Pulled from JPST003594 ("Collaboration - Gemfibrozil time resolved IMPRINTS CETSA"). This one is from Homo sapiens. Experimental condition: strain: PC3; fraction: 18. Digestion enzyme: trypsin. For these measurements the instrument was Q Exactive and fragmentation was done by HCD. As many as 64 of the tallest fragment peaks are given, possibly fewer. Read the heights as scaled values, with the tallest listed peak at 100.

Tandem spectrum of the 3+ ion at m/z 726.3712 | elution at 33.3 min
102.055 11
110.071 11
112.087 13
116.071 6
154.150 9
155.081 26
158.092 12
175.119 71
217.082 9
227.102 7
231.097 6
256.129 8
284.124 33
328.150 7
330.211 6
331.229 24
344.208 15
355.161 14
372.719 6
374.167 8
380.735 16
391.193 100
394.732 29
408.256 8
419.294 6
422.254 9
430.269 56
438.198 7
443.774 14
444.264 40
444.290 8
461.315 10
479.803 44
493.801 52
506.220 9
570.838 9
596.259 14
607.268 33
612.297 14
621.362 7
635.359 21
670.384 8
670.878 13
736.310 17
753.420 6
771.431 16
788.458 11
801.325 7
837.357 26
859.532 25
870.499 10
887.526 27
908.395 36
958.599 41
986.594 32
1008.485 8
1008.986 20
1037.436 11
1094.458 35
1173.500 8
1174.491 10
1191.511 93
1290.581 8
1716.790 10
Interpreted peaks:
y1+ +R: 175.119
y3+ +SE: 391.193
y4+ +D: 506.220
y5+ +T: 607.268
y6+ +E: 736.310
y7+ +T: 837.357
y8+ +A: 908.395
y9+ +E: 1037.436
y10+ +G: 1094.458
y11+ +P: 1191.511
y11++: 596.259
y12+ +V: 1290.581
y16+: 1716.790
b1+ +(tmtpro)-R: 461.315
b3++ +PE: 344.208
b4+ +T: 788.458
b4++: 394.732
b5+ +V: 887.526
b5++: 444.264
b6+ +V: 986.594
b6++: 493.801
b8++ +PG: 570.838
b9++ +E: 635.359
b10++ +A: 670.878
y1-NH3+: 158.092
y3-NH3+: 374.167
y11-H2O+: 1173.500
y11-NH3+: 1174.491
b3-NH3+: 670.384
b4-NH3+: 771.431
b5-NH3+: 870.499
a5+: 859.532
a6+: 958.599
PG internal: 155.081
TD internal: 217.082
PE internal: 227.102
ET internal: 231.097
PGE internal: 284.124
PET internal: 328.150
PGEA internal: 355.161
Imm-E: 102.055
Imm-R-NH3: 112.087
Peptide call: (tmtpro)-RPETVVPGEATETDSER
Match confidence: 99%
Mods: a TMTpro tag on the N-terminus
Monoisotopic mass: 2176.0932 Da
Mass error: -0.7 ppm
Intensity explained: 77%
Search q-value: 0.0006
Protein match: Biogenesis of lysosome-related organelles complex 1 subunit 3 (BLOC1S3, Q6QNY0)
Protein positions: 13-29
Species: Homo sapiens